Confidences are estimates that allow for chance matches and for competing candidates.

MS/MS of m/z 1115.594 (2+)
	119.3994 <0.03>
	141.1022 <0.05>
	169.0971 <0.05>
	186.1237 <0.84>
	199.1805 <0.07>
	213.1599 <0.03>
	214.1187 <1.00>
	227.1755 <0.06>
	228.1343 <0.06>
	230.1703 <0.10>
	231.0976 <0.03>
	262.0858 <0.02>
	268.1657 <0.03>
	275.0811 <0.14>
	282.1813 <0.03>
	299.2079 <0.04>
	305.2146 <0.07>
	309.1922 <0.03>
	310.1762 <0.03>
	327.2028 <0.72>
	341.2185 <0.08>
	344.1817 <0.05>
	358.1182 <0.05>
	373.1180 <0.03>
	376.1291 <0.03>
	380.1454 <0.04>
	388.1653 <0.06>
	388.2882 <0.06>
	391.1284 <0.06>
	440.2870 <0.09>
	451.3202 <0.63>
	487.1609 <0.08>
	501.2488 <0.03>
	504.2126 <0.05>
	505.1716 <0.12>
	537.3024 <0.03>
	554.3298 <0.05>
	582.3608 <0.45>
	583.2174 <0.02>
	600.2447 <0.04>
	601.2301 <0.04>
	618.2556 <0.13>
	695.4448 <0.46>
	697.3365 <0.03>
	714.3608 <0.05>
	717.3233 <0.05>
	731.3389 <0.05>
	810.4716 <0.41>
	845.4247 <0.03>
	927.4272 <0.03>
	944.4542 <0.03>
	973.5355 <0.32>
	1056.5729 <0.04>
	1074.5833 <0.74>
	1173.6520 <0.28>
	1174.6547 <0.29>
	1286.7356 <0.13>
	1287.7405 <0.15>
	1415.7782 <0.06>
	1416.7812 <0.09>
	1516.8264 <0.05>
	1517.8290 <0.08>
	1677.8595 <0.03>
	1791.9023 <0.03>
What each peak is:
451.32 y1 +K(+304.21)
582.36 y2 +M
695.44 y3 +L
810.47 y4 +D
973.54 y5 +Y
1074.58 y6 +T
1173.65 y7 +V
1286.74 y8 +L
1415.78 y9 +E
1516.83 y10 +T
214.12 b2 +NV
327.20 b3 +I
440.29 b4 +I
554.33 b5 +N
714.36 b6 +C(+57.02)
944.45 b8 +TE
1056.57 y6-H2O
309.19 b3-H2O
310.18 b3-NH3
537.30 b5-NH3
697.34 b6-NH3
927.43 b8-NH3
186.12 a2
299.21 a3
199.18 II-CO internal
213.16 VI internal
227.18 II internal
228.13 IN internal
231.10 TE internal
262.09 C(+57.02)T internal
275.08 NC(+57.02) internal
341.22 IIN internal
344.18 TEL internal
358.12 NC(+57.02)T-H2O internal
373.12 C(+57.02)TE-H2O internal
376.13 NC(+57.02)T internal
380.15 TYD internal
388.17 INC(+57.02) internal
391.13 C(+57.02)TE internal
501.25 IINC(+57.02) internal
504.21 C(+57.02)TEL internal
505.17 NC(+57.02)TE internal
305.21 intact tag
1174.65 y7 iso1
1287.74 y8 iso1
1416.78 y9 iso1
1517.83 y10 iso1
Call: NVIINC(+57.02)TELVTYDLMK(+304.21)
Confidence: 99%
Formula: C92[13C]7H165N21[15N]2O30S2 | Backbone bonds with an ion: 14 of 15 | Observed mass: 2229.173 Da

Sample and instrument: The study covers Acyrthosiphon pisum and Mus musculus. Conditions of this sample: material: tissue membrane protein fraction (pooled TMT mix of six tissues); tmt channels: kidney, heart, brain, liver, brown adipose tissue, white adipose tissue (2 replicates each), tissue mixture; extract: SDC-ACE enriched de-palmitoylated peptides; method: TMTpro labelling, high pH RP fractionation, Orbitrap Exploris 480, HCD; fraction: high pH fraction 04. Digestion of the proteins employed trypsin. Which fragmentation method? HCD.